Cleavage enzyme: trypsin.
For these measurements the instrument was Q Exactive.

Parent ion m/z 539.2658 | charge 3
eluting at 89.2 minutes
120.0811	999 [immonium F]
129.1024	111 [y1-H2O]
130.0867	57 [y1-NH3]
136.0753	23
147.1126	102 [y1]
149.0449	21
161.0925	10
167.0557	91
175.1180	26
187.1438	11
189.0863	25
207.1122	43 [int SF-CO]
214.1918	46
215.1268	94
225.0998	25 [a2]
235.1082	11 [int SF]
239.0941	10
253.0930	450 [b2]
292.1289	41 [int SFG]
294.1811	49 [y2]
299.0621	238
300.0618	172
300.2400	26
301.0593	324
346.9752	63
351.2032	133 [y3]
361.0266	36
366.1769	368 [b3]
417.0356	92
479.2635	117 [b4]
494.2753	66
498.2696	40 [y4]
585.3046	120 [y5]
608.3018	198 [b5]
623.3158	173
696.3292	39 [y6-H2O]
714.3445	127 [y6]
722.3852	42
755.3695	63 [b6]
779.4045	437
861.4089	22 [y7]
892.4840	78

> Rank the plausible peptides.
DHILEFFESFGFK
Probability correct: 0.99